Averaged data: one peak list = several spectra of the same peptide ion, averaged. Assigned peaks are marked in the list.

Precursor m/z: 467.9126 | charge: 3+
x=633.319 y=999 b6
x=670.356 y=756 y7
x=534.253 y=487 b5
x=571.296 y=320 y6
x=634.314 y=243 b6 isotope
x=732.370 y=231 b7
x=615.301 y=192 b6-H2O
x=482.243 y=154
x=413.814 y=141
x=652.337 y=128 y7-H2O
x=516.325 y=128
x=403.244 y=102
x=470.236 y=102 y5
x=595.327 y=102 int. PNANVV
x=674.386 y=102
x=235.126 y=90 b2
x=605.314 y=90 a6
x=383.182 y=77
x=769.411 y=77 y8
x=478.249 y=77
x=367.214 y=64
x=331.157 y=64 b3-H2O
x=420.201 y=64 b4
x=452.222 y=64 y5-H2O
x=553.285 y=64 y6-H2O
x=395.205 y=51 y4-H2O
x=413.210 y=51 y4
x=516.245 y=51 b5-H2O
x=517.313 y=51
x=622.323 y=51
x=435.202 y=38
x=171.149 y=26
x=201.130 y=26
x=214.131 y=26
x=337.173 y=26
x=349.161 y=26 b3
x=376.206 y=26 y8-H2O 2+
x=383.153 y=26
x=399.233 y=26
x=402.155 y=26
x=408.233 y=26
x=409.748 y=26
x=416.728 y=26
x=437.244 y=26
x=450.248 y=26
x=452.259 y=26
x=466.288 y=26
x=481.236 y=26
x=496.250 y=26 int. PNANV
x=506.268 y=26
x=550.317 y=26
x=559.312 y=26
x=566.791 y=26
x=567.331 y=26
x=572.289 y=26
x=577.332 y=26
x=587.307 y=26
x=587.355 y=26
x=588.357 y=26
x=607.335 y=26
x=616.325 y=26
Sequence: HPNANVVVTGHSLG (very strong, 99%)
PTMs: none | Formula: C60H96N20O19 | Theoretical neutral mass: 1400.7161 Da | Intensity explained: 72% | Stretches of unproven order: H1-P2, H11-G14

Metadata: The sample comes from Zea mays. Fragmentation mode: CID.